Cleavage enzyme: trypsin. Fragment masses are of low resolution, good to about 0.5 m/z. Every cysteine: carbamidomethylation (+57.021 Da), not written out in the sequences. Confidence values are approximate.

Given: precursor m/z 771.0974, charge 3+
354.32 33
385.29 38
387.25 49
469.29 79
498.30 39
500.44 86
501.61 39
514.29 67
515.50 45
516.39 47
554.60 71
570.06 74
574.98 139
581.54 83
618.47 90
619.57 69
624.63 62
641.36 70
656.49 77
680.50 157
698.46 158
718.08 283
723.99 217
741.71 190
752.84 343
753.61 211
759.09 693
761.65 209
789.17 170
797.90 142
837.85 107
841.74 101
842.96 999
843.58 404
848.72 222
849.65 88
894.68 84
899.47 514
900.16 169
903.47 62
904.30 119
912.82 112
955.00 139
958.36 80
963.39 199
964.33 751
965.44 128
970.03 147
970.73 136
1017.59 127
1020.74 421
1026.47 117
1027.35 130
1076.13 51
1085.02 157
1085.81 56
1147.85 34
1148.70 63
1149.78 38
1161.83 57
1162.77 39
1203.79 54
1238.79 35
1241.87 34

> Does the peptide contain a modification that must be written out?
Yes, it is modified: a heavy SILAC label on K10, a heavy SILAC label on K13 and a heavy SILAC label on R20.

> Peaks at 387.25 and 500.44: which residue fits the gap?
They sit 113.19 apart, and that matches leucine or isoleucine (L/I) (residue mass 113.08).

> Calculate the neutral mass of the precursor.
Subtract 1.00728 from the m/z and multiply the result by 3: 2310.270 Da.

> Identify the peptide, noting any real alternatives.
AAELELPLTK(+8.01)EEK(+8.01)ETLIAMR(+10.01)
How sure: very strong, 99%

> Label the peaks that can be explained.
385.29 is b4, 387.25 is y3, 500.44 is y4, 501.61 is y4 M+1, 514.29 is b5, 723.99 is y18+++, 842.96 is y14++, 843.58 is y7, 899.47 is y15++, 963.39 is b17++, 964.33 is y16++, 1020.74 is y17++, 1076.13 is y18-H2O++, 1085.02 is y18++, 1203.79 is b11

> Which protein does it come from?
Peptide deformylase (def, P68826), residues 19 to 38 (not unique: other genes encoding it, 2).

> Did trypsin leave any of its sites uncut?
The peptide contains none.